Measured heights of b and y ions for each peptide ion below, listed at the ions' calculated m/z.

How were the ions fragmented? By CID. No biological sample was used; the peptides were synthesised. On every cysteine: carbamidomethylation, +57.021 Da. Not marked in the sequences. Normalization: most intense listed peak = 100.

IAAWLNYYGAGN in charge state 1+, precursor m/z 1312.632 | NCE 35
481.204 2 y5
555.329 1 b5
644.267 7 y6
669.372 9 b6
758.310 17 y7
832.435 26 b7
871.394 15 y8
995.499 59 b8
1052.520 27 b9
1057.474 22 y9
1123.557 100 b10
1128.511 16 y10
1180.579 58 b11

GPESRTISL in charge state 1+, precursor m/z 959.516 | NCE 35
284.124 1 b3
371.156 1 b4
527.257 13 b5
589.367 2 y5
628.305 5 b6
676.399 100 y6
741.389 6 b7
805.441 6 y7
828.421 12 b8
902.494 2 y8

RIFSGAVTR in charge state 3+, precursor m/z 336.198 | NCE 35
135.600 1 b2^2
175.119 17 y1
188.121 29 y3^2
209.134 1 b3^2
223.640 13 y4^2
252.150 11 y5^2
252.650 7 b4^2
270.192 4 b2
276.167 71 y2
281.161 16 b5^2
295.666 7 y6^2
316.679 52 b6^2
366.214 100 b7^2
369.201 8 y7^2
375.235 63 y3
417.261 29 b3
425.743 8 y8^2
446.272 23 y4
503.294 5 y5
504.293 15 b4
561.314 25 b5
632.352 21 b6

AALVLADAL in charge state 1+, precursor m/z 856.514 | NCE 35
355.234 3 b4
468.318 9 b5
502.287 7 y5
539.355 20 b6
601.356 4 y6
654.382 29 b7
714.440 2 y7
725.419 100 b8

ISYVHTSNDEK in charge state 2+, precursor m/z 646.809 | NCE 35
201.123 3 b2
276.155 31 y2
296.632 2 y5^2
347.156 9 y6^2
351.184 2 b6^2
364.187 12 b3
391.182 2 y3
415.686 11 y7^2
451.722 1 b8^2
463.255 9 b4
465.220 19 y8^2
505.225 6 y4
509.235 4 b9^2
546.751 43 y9^2
573.757 11 b10^2
590.267 44 y10^2
592.257 27 y5
600.314 24 b5
693.305 44 y6
701.362 11 b6
788.394 5 b7
830.364 100 y7
902.437 4 b8
929.432 26 y8
1017.464 63 b9
1092.496 14 y9
1146.506 18 b10
1179.528 4 y10

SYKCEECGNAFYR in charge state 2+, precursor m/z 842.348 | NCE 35
338.182 8 y2
379.198 7 b3
479.176 2 b7^2
485.251 16 y3
539.228 18 b4
556.288 15 y4
573.238 7 y9^2
600.226 3 b10^2
653.253 5 y10^2
668.271 20 b5
670.331 15 y5
717.300 93 y11^2
727.352 79 y6
755.292 2 b12^2
797.313 31 b6
798.832 59 y12^2
887.383 52 y7
957.344 3 b7
1016.425 39 y8
1128.408 3 b9
1145.468 39 y9
1199.446 5 b10
1305.499 100 y10
1346.514 11 b11
1433.594 7 y11
1509.577 10 b12

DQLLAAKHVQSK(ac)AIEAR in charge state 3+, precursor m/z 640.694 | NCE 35
244.093 25 b2
244.645 2 y4^2
246.156 16 y2
357.177 25 b3
365.216 2 y6^2
375.199 6 y3
408.732 2 y7^2
439.248 1 b8^2
470.261 6 b4
472.762 2 y8^2
488.283 9 y4
522.296 7 y9^2
541.298 5 b5
552.812 4 b10^2
559.320 30 y5
590.825 20 y10^2
596.328 36 b11^2
612.335 5 b6
654.873 10 y11^2
681.380 5 b12^2
690.391 21 y12^2
716.899 9 b13^2
725.910 62 y13^2
729.425 5 y6
740.430 1 b7
773.441 8 b14^2
782.452 100 y14^2
816.457 20 y7
837.962 25 b15^2
838.994 81 y15^2
873.481 1 b16^2
877.489 1 b8
944.516 14 y8
976.557 4 b9
1043.584 6 y9
1180.643 6 y10